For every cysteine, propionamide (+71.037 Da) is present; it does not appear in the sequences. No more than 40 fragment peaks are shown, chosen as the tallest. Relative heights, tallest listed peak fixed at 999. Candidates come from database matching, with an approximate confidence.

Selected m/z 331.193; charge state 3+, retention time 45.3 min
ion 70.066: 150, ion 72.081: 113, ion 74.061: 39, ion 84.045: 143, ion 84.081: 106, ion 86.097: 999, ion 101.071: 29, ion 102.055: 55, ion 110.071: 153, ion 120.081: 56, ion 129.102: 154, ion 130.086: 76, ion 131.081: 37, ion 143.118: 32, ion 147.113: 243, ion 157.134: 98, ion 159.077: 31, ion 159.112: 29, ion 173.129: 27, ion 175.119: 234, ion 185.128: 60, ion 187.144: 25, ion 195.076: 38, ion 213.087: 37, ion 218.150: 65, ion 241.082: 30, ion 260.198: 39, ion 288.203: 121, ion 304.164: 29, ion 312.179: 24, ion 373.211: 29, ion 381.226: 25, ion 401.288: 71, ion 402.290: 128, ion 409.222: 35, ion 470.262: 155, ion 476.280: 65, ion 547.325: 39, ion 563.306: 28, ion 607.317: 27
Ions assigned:
immonium L/I 86.097
y(1) 147.113
y(4) 470.262
y(1)-H2O 129.102
immonium H 110.071
immonium P 70.066
immonium E-H2O 84.045
immonium K-NH3 84.081
int(AL-CO) 157.134
y(1)-NH3 130.086
int(AL) 185.128
immonium E 102.055
y(1)++ 74.061
int(SA-CO) 131.081
int(SALH) 409.222
int(SA) 159.077
y(5)++ 304.164
y(3) 373.211
a(2) 173.129
y(5) 607.317
Possible peptides:
1) LSALHPPEK | fairly high
Molecular formula: C45H74N12O13
Bond coverage: 4 of 8
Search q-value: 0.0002
Organism: Homo sapiens

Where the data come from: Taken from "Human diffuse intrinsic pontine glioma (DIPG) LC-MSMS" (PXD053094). Organism(s): Homo sapiens. Whole-cell lysates of DIPG cells immunoprecipitated with anti-Flag affinity gel, eluates run on SDS-PAGE, Coomassie-stained bands excised, in-gel digested and analysed by LC-MS/MS on a Q Exactive HF; database search against human UniProt at 1% FDR. Proteolysis: trypsin. Fragmentation by HCD; spectra measured on Q Exactive HF.